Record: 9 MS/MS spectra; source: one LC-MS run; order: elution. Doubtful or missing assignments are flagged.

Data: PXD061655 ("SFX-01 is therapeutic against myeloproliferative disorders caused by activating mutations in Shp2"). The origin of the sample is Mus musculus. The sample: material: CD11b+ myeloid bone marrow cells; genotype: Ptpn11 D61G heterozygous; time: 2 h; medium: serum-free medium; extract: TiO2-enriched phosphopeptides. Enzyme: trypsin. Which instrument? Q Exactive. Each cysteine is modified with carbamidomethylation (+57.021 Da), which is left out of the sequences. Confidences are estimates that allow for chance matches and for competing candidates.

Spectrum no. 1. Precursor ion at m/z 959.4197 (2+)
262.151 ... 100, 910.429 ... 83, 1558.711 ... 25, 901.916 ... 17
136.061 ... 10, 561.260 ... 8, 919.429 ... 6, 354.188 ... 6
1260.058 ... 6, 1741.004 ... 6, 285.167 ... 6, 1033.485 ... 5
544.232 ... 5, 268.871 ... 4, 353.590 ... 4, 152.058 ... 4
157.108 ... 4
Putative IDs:
- RQS[Phospho]SGSTTNVASTPSDSR (confidence 45%)
- RQSS[Phospho]GSTTNVASTPSDSR (confidence 10%)
- RQSSGS[Phospho]TTNVASTPSDSR (confidence 10%)
- RQSSGSTTNVAST[Phospho]PSDSR (confidence 10%)
The doubt is over which residue is modified.
Annotated peaks for the first candidate: 262.15 [y2] | 561.26 [y5] | 1033.49 [y10] | 285.17 [b2] | 157.11 [y1-H2O] | 544.23 [y5-NH3] | 354.19 [b3-H3PO4] | 1558.71 [b16-H3PO4] | 910.43 [parent-H3PO4²⁺]

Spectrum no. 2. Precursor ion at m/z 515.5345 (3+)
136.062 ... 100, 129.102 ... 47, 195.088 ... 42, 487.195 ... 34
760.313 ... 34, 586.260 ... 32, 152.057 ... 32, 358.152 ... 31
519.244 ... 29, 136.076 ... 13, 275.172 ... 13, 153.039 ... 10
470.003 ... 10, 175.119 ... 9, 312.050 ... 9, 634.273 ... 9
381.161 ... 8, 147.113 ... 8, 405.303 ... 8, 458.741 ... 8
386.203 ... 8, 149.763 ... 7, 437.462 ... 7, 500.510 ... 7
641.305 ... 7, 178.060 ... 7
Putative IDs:
- GHYEVTGS[Phospho]DDEAGK (confidence 90%)
- GHYEVT[Phospho]GSDDEAGK (confidence 10%)
The doubt is over which residue is modified.
Formula: C60H90N17O29P
Theoretical neutral mass: 1543.5828 Da
Error: -0.7 ppm
Order not fixed by the main ion series: G1-H2, T6-S8, D10-E11, A12-G13
Annotated peaks for the first candidate: 147.11 [y1] | 275.17 [y3] | 519.24 [y5] | 634.27 [y6] | 195.09 [b2] | 358.15 [b3] | 487.20 [b4] | 586.26 [b5] | 129.10 [y1-H2O] | 386.20 [y4-H2O] | 760.31 [y8-H3PO4] | 136.08 [Y immonium]

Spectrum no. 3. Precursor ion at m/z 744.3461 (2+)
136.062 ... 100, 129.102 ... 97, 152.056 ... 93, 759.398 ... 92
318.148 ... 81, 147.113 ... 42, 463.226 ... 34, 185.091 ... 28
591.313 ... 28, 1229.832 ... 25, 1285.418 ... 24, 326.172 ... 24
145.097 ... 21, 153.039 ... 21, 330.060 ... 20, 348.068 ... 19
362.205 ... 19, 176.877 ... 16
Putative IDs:
- DPLHVS[Phospho]PATQSQK (confidence 99%)
Formula: C60H99N18O24P
Theoretical neutral mass: 1486.6817 Da
Error: -2.7 ppm
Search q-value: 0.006
Order not fixed by the main ion series: D1-L3, V5-S6, P7-A8, T9-Q10, S11-Q12
Annotated peaks: 147.11 [y1] | 362.21 [y3] | 591.31 [y5] | 759.40 [y7] | 326.17 [b3] | 463.23 [b4] | 129.10 [y1-H2O] | 185.09 [a2]

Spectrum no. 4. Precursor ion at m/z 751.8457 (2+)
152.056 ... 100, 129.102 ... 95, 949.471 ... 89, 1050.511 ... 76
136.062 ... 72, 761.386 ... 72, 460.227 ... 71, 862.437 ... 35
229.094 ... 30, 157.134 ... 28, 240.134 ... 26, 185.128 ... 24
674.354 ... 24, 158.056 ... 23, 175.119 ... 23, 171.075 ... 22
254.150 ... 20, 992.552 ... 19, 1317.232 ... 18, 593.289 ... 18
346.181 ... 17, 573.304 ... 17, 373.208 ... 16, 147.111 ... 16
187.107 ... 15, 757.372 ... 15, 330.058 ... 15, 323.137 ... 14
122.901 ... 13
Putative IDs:
- ALS[Phospho]TTSTSTINGNR (confidence 90%)
- ALST[Phospho]TSTSTINGNR (confidence 5%)
The doubt is over which residue is modified.
Formula: C56H100N19O27P
Theoretical neutral mass: 1501.6774 Da
Error: -0.3 ppm
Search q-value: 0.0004
Order not fixed by the main ion series: A1-L2, S3-T4, G12-N13
Annotated peaks for the first candidate: 175.12 [y1] | 346.18 [y3] | 460.23 [y4] | 573.30 [y5] | 674.35 [y6] | 761.39 [y7] | 862.44 [y8] | 949.47 [y9] | 1050.51 [y10] | 185.13 [b2] | 254.15 [b3-H3PO4] | 157.13 [a2]

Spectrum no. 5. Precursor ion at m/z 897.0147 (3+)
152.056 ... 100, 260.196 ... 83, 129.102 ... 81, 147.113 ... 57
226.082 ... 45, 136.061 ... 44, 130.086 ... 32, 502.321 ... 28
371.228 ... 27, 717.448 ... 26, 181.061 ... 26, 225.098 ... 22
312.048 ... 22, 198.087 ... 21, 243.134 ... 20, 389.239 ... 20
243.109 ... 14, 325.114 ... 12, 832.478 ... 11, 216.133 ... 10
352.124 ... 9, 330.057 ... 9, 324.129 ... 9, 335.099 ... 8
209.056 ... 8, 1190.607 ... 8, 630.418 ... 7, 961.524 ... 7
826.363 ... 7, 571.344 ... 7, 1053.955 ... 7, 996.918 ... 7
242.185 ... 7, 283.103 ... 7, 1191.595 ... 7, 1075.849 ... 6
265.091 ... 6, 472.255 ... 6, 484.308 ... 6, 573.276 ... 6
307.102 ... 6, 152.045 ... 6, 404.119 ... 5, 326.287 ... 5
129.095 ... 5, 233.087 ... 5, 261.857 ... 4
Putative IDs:
- QNGSNDS[Phospho]DRYS[Phospho]DNDEDSKIELK (confidence 25%)
- QNGS[Phospho]NDS[Phospho]DRYSDNDEDSKIELK (confidence 20%)
- QNGS[Phospho]NDSDRYS[Phospho]DNDEDSKIELK (confidence 20%)
- QNGSNDS[Phospho]DRY[Phospho]SDNDEDSKIELK (confidence 10%)
The doubt is over which residue is modified.
Annotated peaks for the first candidate: 147.11 [y1] | 260.20 [y2] | 389.24 [y3] | 502.32 [y4] | 630.42 [y5] | 717.45 [y6] | 832.48 [y7] | 961.52 [y8] | 243.11 [b2] | 129.10 [y1-H2O] | 130.09 [y1-NH3] | 242.19 [y2-H2O] | 371.23 [y3-H2O] | 484.31 [y4-H2O] | 472.26 [y8-H2O²⁺] | 225.10 [b2-H2O] | 226.08 [b2-NH3] | 283.10 [b3-NH3] | 216.13 [internal-SK] | 243.13 [internal-IE]

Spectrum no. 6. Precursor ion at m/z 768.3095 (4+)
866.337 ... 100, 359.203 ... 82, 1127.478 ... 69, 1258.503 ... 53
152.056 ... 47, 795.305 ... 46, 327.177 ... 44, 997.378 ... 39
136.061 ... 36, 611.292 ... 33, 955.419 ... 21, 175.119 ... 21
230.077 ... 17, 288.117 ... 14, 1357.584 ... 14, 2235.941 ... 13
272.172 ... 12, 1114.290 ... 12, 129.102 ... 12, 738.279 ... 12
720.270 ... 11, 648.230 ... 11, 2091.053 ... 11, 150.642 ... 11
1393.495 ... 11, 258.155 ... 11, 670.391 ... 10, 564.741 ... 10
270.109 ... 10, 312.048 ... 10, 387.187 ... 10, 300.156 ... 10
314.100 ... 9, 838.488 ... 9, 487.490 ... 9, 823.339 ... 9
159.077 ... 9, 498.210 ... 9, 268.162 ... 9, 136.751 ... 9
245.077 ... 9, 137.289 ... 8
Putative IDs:
- RTS[Phospho]PSEGAMANDESAEVMGDGESAHDSPR (confidence 95%)
Formula: C116H185N38O54PS2
Theoretical neutral mass: 3069.2077 Da
Error: +0.4 ppm
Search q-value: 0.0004
Order not fixed by the main ion series: R1-T2, S3-E6, A10-E16, G19-D20, G21-A24, H25-D26
Annotated peaks: 175.12 [y1] | 272.17 [y2] | 359.20 [y3] | 611.29 [y5] | 955.42 [y9] | 1127.48 [y11] | 1258.50 [y12] | 1357.58 [y13] | 258.16 [b2] | 738.28 [b6] | 795.31 [b7] | 866.34 [b8] | 997.38 [b9] | 327.18 [b3-H3PO4] | 720.27 [b6-H2O] | 159.08 [internal-SA] | 230.08 [internal-ND] | 245.08 [internal-DE] | 270.11 [internal-ESA-H2O] | 288.12 [internal-ESA] | 300.16 [internal-AEV] | 387.19 [internal-SAEV]

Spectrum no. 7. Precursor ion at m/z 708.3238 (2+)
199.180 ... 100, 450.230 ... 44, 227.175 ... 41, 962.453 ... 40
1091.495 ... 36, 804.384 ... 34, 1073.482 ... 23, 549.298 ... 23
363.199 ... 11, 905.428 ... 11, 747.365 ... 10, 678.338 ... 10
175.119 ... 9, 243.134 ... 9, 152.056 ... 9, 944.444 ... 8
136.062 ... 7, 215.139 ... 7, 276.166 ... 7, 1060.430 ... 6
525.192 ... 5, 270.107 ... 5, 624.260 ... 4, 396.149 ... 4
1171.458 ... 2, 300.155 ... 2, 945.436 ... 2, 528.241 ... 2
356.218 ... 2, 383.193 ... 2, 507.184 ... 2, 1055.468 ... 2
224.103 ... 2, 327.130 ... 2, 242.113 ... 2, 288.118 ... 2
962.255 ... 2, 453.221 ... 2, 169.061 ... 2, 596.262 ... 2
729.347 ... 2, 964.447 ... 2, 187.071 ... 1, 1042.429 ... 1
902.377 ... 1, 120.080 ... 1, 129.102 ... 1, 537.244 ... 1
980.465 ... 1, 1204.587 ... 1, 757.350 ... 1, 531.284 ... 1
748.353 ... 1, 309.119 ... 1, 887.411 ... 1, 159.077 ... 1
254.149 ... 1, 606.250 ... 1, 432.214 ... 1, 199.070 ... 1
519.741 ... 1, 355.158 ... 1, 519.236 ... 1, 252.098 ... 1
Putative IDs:
- LLEGTGS[Phospho]EVSSTR (confidence 95%)
Formula: C54H95N16O26P
Theoretical neutral mass: 1414.6341 Da
Error: -0.7 ppm
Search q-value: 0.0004
Order not fixed by the main ion series: G4-S7
Annotated peaks: 175.12 [y1] | 276.17 [y2] | 363.20 [y3] | 450.23 [y4] | 549.30 [y5] | 678.34 [y6] | 1060.43 [y10] | 227.18 [b2] | 356.22 [b3] | 531.28 [y5-H2O] | 747.37 [y7-H3PO4] | 804.38 [y8-H3PO4] | 905.43 [y9-H3PO4] | 453.22 [y9-H3PO4²⁺] | 962.45 [y10-H3PO4] | 1091.50 [y11-H3PO4] | 1171.46 [y11-H2O] | 1204.59 [y12-H3PO4] | 199.18 [a2] | 159.08 [internal-GT] | 169.06 [internal-EG-H2O] | 187.07 [internal-EG] | 215.14 [internal-LE-CO] | 243.13 [internal-LE] | 270.11 [internal-EGT-H2O] | 288.12 [internal-EGT] | 300.16 [internal-LEG]

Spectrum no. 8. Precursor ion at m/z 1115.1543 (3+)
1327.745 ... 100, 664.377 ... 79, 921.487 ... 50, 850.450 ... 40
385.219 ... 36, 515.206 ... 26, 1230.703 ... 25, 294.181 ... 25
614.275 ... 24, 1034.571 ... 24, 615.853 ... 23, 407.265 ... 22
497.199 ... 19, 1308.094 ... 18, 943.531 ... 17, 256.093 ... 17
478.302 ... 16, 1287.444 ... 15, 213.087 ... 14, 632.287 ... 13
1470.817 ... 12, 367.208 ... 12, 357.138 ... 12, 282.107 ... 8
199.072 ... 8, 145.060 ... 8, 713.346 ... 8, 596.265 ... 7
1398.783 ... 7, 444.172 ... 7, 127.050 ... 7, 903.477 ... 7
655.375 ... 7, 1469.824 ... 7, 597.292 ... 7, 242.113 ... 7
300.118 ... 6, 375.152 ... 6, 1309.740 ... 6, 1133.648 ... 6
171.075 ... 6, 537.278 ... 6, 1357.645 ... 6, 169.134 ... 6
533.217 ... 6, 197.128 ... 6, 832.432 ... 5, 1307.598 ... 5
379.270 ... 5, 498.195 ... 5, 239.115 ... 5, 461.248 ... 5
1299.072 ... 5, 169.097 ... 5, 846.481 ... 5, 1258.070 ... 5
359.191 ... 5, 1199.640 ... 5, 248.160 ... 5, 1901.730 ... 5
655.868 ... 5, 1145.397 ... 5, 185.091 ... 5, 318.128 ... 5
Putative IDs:
- GSETSAVVT[Phospho]EEDDDDEDAAPPVIAPRPDHTK (confidence 99%)
Formula: C135H212N37O60P
Theoretical neutral mass: 3342.4413 Da
Error: -0.1 ppm
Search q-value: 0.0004
Order not fixed by the main ion series: G1-S2, E3-T4, S5-A6, V8-D17, P25-R26, P27-D28, T30-K31
Annotated peaks: 248.16 [y2] | 385.22 [y3] | 597.29 [y5] | 850.45 [y7] | 921.49 [y8] | 461.25 [y8²⁺] | 1034.57 [y9] | 1133.65 [y10] | 1230.70 [y11] | 615.85 [y11²⁺] | 1327.75 [y12] | 664.38 [y12²⁺] | 1398.78 [y13] | 1469.82 [y14] | 145.06 [b2] | 375.15 [b4] | 533.22 [b6] | 632.29 [b7] | 367.21 [y3-H2O] | 242.11 [y4-NH3²⁺] | 832.43 [y7-H2O] | 903.48 [y8-H2O] | 1309.74 [y12-H2O] | 655.38 [y12-H2O²⁺] | 655.87 [y12-NH3²⁺] | 1258.07 [y23-H3PO4²⁺] | 1307.60 [y24-H3PO4²⁺] | 127.05 [b2-H2O] | 256.09 [b3-H2O] | 357.14 [b4-H2O] | 444.17 [b5-H2O] | 515.21 [b6-H2O] | 614.28 [b7-H2O] | 713.35 [b8-H2O] | 169.10 [internal-AP] | 169.13 [internal-PV-CO] | 185.09 [internal-PD-CO] | 197.13 [internal-PV] | 213.09 [internal-PD] | 239.12 [internal-HT] | 294.18 [internal-PPV] | 300.12 [internal-SET-H2O] | 318.13 [internal-SET] | 359.19 [internal-TSAV] | 407.27 [internal-PPVI] | 478.30 [internal-PPVIA]

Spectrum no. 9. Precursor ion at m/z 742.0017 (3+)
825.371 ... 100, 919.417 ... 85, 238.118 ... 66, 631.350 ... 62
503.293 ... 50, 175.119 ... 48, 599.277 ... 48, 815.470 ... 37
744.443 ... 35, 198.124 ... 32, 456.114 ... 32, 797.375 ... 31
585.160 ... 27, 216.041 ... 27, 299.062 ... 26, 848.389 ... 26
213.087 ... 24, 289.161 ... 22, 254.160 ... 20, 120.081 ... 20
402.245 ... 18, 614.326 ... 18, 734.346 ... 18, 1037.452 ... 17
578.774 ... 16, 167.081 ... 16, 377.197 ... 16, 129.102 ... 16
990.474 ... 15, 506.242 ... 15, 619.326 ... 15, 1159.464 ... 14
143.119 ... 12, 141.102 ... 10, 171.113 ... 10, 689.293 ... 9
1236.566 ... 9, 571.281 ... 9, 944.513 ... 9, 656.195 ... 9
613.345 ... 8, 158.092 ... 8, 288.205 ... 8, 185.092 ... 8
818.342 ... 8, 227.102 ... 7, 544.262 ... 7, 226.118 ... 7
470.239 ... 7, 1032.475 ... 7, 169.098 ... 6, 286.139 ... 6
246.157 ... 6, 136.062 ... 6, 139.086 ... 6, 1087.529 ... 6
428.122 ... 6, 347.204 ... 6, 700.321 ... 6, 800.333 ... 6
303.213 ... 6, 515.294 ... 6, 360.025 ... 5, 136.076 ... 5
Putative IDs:
- RPSEEPEPDY[Phospho]EAIQTLNR (confidence 99%)
Formula: C91H143N26O37P
Theoretical neutral mass: 2222.9845 Da
Error: -0.6 ppm
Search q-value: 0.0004
Order not fixed by the main ion series: R1-P2, S3-E4, P6-E7, P8-D9
Annotated peaks: 175.12 [y1] | 289.16 [y2] | 402.25 [y3] | 503.29 [y4] | 631.35 [y5] | 744.44 [y6] | 815.47 [y7] | 944.51 [y8] | 700.32 [y11²⁺] | 254.16 [b2] | 470.24 [b4] | 599.28 [b5] | 825.37 [b7] | 1037.45 [b9] | 158.09 [y1-NH3] | 613.35 [y5-H2O] | 614.33 [y5-NH3] | 571.28 [a5] | 797.38 [a7] | 167.08 [internal-PS-H2O] | 185.09 [internal-PS] | 213.09 [internal-PD] | 227.10 [internal-EP] | 456.11 [internal-PDY[Phospho]] | 585.16 [internal-EPDY[Phospho]] | 656.20 [internal-PDY[Phospho]EA] | 136.08 [Y immonium] | 216.04 [Y(ph) immonium]